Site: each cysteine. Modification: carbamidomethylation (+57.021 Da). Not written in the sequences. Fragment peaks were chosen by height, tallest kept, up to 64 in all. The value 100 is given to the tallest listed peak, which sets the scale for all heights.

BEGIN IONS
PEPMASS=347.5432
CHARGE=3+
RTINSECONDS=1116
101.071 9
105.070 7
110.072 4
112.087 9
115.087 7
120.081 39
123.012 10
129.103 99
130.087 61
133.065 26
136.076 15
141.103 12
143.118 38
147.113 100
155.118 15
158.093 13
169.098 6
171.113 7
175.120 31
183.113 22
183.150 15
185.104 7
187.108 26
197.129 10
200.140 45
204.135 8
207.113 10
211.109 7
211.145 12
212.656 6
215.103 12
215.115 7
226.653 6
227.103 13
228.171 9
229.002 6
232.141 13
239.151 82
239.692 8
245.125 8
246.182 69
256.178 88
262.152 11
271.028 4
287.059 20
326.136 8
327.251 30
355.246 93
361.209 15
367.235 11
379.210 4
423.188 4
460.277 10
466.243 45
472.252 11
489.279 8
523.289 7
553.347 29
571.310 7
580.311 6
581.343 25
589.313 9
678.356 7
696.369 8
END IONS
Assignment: VRVPEVDVK
ID confidence: 99%
Intensity explained: 58%; Bonds covered: 7 of 8; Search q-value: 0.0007; Residues the ladder does not order: V1-R2
Matched peaks: 112.087 [imm R-17]; 129.103 [y1-18]; 130.087 [y1-17]; 147.113 [y1]; 187.108 [int(VD-28)]; 197.129 [int(VP)]; 215.103 [int(VD)]; 226.653 [b4^2]; 227.103 [int(PE)]; 228.171 [y2-18]; 239.151 [b2-17]; 246.182 [y2]; 256.178 [b2]; 327.251 [a3]; 355.246 [b3]; 361.209 [y3]; 460.277 [y4]; 553.347 [a5]; 571.310 [y5-18]; 581.343 [b5]

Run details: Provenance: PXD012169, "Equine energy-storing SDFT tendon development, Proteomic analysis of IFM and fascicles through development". Organism of origin: Equus caballus. Conditions of this sample: material: superficial digital flexor tendon interfascicular matrix. Digestion protease: trypsin. Spectra from Q Exactive.